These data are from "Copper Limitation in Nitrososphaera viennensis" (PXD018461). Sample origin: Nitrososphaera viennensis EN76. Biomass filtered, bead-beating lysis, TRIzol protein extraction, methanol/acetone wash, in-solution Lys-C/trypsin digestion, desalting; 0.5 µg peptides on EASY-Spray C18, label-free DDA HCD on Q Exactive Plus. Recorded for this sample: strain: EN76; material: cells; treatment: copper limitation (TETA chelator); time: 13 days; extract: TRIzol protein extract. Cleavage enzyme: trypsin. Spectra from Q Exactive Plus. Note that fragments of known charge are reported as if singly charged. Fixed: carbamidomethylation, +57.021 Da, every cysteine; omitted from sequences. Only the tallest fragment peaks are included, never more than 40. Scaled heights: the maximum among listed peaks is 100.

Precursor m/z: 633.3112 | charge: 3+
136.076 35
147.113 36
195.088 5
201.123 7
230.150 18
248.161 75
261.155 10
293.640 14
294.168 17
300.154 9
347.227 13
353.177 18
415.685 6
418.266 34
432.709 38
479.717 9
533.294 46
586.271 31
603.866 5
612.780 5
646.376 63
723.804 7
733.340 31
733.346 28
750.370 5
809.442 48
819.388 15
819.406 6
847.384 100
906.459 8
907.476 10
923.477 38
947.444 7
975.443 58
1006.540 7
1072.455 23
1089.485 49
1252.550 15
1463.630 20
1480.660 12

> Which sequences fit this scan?
HRYEFNQNYLDAVTK - 99%

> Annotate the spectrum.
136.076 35 immonium Y
147.113 36 y1
195.088 5 n/a
201.123 7 y4-NH3++
230.150 18 y2-H2O
248.161 75 y2
261.155 10 n/a
293.640 14 b4++
294.168 17 b2
300.154 9 int LDA
347.227 13 y3
353.177 18 n/a
415.685 6 b6-NH3++
418.266 34 y4
432.709 38 n/a
479.717 9 n/a
533.294 46 y5
586.271 31 b4
603.866 5 n/a
612.780 5 n/a
646.376 63 y6
723.804 7 n/a
733.340 31 b5
733.346 28 n/a
750.370 5 n/a
809.442 48 y7
819.388 15 a6
819.406 6 n/a
847.384 100 b6
906.459 8 y8-NH3
907.476 10 n/a
923.477 38 y8
947.444 7 a7
975.443 58 b7
1006.540 7 n/a
1072.455 23 b8-NH3
1089.485 49 b8
1252.550 15 b9
1463.630 20 b11-NH3
1480.660 12 b11

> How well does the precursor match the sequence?
Error in ppm: 0.0 (calculated m/z 633.3112).

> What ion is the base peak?
m/z 847.384 = b6; the first 6 residues (HRYEFN), charge 1+.

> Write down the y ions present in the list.
y1, y2, y3, y4, y5, y6, y7 and y8.

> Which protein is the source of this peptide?
CTP synthase (pyrG, A0A060HNG8), residues 472 to 486.